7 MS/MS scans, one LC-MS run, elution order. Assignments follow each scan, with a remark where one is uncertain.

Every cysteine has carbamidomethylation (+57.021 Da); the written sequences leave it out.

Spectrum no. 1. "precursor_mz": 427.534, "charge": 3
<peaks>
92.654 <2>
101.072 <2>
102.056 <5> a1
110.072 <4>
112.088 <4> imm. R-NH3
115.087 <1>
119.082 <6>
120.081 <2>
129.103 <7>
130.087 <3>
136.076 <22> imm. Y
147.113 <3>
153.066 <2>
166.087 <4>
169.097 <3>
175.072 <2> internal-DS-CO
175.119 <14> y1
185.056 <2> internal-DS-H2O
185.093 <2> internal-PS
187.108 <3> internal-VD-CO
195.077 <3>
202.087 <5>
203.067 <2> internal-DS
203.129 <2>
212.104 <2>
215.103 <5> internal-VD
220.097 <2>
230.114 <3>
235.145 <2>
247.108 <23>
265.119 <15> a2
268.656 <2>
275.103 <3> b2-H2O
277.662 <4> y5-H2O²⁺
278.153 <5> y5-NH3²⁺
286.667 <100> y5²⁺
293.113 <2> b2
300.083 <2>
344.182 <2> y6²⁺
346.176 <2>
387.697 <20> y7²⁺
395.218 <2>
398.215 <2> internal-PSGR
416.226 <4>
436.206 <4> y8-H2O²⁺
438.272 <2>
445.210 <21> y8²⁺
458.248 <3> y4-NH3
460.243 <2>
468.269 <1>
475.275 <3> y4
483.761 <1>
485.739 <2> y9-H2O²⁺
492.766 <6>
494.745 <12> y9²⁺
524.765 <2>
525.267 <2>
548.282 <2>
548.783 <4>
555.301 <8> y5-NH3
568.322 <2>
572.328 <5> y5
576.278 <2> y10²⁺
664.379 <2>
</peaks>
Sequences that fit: {"EYVDSDPSGRR": "secure"}

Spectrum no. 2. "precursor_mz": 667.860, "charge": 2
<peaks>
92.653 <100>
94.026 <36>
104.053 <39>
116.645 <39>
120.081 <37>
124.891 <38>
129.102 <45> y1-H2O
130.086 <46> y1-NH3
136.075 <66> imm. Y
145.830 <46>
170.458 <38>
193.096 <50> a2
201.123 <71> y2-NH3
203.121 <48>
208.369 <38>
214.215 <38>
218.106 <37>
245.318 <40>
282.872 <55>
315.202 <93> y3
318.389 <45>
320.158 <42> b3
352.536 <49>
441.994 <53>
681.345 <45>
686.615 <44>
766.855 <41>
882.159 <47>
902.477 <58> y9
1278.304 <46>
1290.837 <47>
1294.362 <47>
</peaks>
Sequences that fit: {"GYVLSAGVCIPAK": "probable"}

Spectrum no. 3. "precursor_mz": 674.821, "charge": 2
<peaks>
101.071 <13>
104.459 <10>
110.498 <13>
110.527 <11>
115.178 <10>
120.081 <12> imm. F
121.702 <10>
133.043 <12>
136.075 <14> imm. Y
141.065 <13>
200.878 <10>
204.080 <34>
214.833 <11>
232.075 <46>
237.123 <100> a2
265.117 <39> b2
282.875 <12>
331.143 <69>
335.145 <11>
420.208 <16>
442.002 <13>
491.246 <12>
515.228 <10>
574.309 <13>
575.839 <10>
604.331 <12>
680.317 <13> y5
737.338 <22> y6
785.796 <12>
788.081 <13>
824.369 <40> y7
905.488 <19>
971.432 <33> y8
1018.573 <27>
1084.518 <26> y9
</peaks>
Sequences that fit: {"TYLFSGPNYMR": "secure"}
Another precursor seems to contribute: CAVITSILAGESK [z=2] - 232.075 (b2); 331.143 (b3); 420.208 (y4); 491.246 (y5); 604.331 (y6); 905.488 (y9); 1018.573 (y10)

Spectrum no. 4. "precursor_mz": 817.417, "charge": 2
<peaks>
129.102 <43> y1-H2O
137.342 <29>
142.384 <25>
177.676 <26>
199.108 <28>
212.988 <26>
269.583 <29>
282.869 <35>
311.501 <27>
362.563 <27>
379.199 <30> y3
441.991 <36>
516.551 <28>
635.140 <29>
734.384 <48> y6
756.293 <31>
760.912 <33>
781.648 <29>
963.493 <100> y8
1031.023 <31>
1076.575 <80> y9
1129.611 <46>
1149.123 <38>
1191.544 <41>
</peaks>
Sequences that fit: {"DNNTLLTQVQQTMK": "probable"}

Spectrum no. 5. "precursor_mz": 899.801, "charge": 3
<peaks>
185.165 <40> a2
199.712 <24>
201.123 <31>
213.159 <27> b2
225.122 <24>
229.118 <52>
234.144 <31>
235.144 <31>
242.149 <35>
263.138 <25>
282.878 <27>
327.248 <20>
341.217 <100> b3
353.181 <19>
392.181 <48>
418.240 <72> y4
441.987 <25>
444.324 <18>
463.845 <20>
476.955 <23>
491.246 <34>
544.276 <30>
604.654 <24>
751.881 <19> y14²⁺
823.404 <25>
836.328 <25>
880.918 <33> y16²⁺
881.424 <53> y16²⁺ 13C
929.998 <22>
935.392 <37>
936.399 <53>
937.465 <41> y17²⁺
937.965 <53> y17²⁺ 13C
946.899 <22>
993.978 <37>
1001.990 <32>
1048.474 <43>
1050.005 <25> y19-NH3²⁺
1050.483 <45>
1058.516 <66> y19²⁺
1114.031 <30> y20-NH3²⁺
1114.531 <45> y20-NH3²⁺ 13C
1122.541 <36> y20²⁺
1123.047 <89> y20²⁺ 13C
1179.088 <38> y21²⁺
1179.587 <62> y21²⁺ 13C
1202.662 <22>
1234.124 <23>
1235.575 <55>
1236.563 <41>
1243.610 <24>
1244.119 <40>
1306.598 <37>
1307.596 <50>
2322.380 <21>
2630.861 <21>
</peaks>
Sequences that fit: {"IVQLQNQLEEANDLLRAESDTAAR": "probable"}

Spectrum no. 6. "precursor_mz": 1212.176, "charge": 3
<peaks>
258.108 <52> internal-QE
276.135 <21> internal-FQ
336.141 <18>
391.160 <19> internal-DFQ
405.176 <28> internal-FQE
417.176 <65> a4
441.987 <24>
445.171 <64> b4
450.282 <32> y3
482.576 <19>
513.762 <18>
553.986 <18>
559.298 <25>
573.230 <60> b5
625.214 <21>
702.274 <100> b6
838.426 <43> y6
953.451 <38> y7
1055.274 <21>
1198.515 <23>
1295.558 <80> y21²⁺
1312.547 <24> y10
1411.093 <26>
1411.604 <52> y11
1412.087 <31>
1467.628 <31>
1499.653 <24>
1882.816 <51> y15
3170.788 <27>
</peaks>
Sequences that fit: {"[-17.0265]-QADFQEIDDPVDCHVEQVDVDEDDICDRFK": "probable"}

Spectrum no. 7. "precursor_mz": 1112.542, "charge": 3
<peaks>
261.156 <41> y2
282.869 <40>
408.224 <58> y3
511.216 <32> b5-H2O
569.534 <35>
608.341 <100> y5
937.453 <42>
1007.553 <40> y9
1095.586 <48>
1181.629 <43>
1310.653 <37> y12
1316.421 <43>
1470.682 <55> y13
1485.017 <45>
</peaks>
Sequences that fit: {"NAVEDVANEAVNLLWNLCESSSQALSLFNK": "uncertain"}

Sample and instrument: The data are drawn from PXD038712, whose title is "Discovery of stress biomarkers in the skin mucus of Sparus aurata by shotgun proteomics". Species of origin: Sparus aurata. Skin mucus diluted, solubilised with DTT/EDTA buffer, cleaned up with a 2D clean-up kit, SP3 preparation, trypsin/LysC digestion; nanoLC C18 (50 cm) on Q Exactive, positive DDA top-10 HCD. The sample: material: skin mucus; treatment: hypoxia. Proteins were digested with trypsin. MS instrument: Q Exactive.